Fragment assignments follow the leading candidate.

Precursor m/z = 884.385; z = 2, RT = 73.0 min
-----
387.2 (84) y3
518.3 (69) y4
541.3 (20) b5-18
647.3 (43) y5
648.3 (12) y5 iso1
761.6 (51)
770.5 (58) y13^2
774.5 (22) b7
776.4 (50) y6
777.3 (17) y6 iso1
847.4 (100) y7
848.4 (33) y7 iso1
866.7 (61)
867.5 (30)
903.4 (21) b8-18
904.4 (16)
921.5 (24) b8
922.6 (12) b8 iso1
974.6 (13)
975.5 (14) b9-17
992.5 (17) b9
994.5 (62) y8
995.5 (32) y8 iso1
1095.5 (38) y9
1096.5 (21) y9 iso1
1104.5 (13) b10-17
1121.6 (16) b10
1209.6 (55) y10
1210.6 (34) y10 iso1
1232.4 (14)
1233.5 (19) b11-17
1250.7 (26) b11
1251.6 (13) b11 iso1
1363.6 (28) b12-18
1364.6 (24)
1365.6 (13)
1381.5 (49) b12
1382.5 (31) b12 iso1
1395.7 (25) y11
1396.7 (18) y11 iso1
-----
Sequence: DIGSWNTFAEEMPDR 0.99
Calculated mass: 1766.7570 Da
Bond coverage: 10 of 14
Species: Butyrivibrio fibrisolvens
Precursor neutral mass: 1766.755 Da
Order not shown by the fragments: D1-I2, G3-S4, P13-R15

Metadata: Cell pellets sonicated, proteins separated by SDS-PAGE with in-gel digestion, or S-Trap plus basic pH reversed-phase fractionation for pairwise pellets; supernatants enriched with StrataClean beads then gel. C18 nanoLC, CID data-dependent MS/MS on LTQ Orbitrap, Velos Pro or Elite. Experimental condition: medium: YCFA medium. Proteolytic enzyme: trypsin. Fragmentation = CID. Fragments were measured at unit resolution, so match them within 0.5 m/z.